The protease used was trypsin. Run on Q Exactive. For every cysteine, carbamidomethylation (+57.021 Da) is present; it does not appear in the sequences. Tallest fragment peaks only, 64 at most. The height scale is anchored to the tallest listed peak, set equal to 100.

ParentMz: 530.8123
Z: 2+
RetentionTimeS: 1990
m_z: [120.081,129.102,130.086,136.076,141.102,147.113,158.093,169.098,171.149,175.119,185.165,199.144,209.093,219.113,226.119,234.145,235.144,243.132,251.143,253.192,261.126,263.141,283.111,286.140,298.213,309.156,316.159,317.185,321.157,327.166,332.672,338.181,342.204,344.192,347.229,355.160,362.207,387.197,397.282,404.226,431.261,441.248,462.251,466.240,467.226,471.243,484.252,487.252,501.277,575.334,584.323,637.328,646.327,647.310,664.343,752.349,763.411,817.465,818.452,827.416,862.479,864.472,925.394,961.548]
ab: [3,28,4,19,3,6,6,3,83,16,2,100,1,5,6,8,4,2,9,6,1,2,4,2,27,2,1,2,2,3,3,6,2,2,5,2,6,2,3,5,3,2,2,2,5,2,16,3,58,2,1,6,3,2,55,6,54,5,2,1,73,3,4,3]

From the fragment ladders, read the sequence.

A precursor at m/z 530.8123 with charge 2+ means a neutral mass of 1059.610 Da.

y series from the C-terminal end, starting value H2O + H+ (19.018):
y1 175.119: +156.101 = R
y? 404.226: +229.107 = perhaps Q + T (order unknown)
y? 501.277: +97.051 = P
y? 664.343: +163.066 = Y
y? 763.411: +99.068 = V
y? 862.479: +99.068 = V
y? 961.548: +99.069 = V
The gap from the last y ion to the whole peptide (MH+) is 99.07, which corresponds to V

b series from the N-terminal end, starting value H+ (1.007):
b2 199.144: +198.137 = a gap consistent with V + V
b3 298.213: +99.069 = V
b4 397.282: +99.069 = V

The steps fix VVVVYP<229.107>R, where a mass stands for residues that they leave open.

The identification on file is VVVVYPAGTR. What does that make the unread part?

229.107 Da is AGT, whose residues add up to 229.106.
Total: 1059.608 Da calculated, 1059.610 Da from the precursor.

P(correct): 99%
Matched peaks: 175.12 [y(1)]; 404.23 [y(4)]; 501.28 [y(5)]; 251.14 [y(5) 2+]; 664.34 [y(6)]; 332.67 [y(6) 2+]; 763.41 [y(7)]; 862.48 [y(8)]; 961.55 [y(9)]; 199.14 [b(2)]; 298.21 [b(3)]; 397.28 [b(4)]; 158.09 [y(1)-NH3]; 316.16 [y(3)-NH3]; 387.20 [y(4)-NH3]; 484.25 [y(5)-NH3]; 646.33 [y(6)-H2O]; 647.31 [y(6)-NH3]; 171.15 [a(2)]; 141.10 [int. PA-CO]; 169.10 [int. PA]; 226.12 [int. PAG]; 235.14 [int. VY-CO]; 261.13 [int. YP]; 263.14 [int. VY]; 327.17 [int. PAGT]; 362.21 [int. VVY]; 136.08 [imm(Y)]